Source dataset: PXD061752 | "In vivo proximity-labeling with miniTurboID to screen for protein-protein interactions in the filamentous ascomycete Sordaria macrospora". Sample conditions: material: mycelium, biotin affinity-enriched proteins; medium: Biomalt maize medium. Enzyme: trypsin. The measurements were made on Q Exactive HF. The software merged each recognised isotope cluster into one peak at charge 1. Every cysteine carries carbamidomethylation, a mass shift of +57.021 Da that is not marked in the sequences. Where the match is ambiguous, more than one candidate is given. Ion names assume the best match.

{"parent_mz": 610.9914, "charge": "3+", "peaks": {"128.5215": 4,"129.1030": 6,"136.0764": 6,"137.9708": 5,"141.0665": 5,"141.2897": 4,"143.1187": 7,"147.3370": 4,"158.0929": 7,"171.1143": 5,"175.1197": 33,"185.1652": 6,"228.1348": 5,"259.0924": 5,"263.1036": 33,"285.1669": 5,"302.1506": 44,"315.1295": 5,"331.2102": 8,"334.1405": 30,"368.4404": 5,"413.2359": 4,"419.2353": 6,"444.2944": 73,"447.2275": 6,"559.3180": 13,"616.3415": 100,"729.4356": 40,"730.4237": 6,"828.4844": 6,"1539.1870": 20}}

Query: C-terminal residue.
The residue is arginine (R).

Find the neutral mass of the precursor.
1829.952 Da; that is (m/z − 1.00728) times 3.

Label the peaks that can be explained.
175.1197 (y1), 331.2102 (y3), 444.2944 (y4), 559.3180 (y5), 616.3415 (y6), 729.4356 (y7), 828.4844 (y8), 263.1036 (b2), 334.1405 (b3), 447.2275 (b4), 158.0929 (y1-NH3), 143.1187 (int LG-CO), 171.1143 (int LG), 228.1348 (int LGG), 259.0924 (int EE), 315.1295 (int GGAE)

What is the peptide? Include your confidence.
FDAILGGAEEVLGDLGVR
Probability correct: 99%

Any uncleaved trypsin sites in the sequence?
Missed sites: 0.

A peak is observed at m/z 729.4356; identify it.
The annotation at m/z 729.4356 is y7, which stands for the last 7 residues (LGDLGVR), charge 1+.

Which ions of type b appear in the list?
b2, b3 and b4.

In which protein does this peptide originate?
Cytochrome b5 heme-binding domain-containing protein (SMACR_05553, A0A8S9A050), residues 491 to 508.